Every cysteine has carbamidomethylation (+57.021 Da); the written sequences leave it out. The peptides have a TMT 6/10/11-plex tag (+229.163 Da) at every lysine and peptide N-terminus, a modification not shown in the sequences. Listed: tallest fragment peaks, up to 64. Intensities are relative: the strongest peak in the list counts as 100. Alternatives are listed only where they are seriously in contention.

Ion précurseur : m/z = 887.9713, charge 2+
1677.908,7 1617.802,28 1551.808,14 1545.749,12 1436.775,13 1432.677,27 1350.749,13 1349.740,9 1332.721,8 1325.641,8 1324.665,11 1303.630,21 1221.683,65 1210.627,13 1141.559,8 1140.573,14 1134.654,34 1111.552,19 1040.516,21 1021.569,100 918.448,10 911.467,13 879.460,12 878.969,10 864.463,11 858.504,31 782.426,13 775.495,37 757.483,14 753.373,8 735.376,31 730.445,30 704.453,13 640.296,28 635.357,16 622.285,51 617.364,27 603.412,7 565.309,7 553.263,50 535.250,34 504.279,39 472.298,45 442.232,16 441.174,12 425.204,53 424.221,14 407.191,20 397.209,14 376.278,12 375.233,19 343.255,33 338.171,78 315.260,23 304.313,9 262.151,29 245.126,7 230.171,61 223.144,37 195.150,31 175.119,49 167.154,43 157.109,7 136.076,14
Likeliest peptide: IEYFEEAVNYLR (0.90)
Formula: C80[13C]4H124N17[15N]O24 | Theoretical neutral mass: 1773.9140 Da | Error: +7.9 ppm | Cleavages seen: 10 of 11 | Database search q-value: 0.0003 | Measured neutral mass: 1773.928 Da | Order not fixed by the main ion series: Y10-L11
Peak labels: 230.17 -> intact tag, 175.12 -> y1+, 472.30 -> b2+, 343.26 -> b1+, 1432.68 -> y11+, 315.26 -> a1+, 1040.52 -> b6+, 1303.63 -> y10+, 1111.55 -> b7+, 635.36 -> b3+, 1140.57 -> y9+, 424.22 -> y7-NH3++, 136.08 -> immonium Y, 1210.63 -> b8+, 782.43 -> b4+, 911.47 -> b5+, 879.46 -> p-NH3++, 1324.67 -> b9+, 864.46 -> y7+, 878.97 -> p-H2O++, 565.31 -> y4+, 157.11 -> y1-H2O+

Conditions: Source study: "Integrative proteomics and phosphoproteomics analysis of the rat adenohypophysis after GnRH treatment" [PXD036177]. Sample species: Rattus norvegicus. Recorded for this sample: material: adenohypophysis; multiplexed conditions: negative control and GnRH (gonadorelin) treated. Digest: trypsin. The instrument was Q Exactive HF, and the fragmentation method was HCD.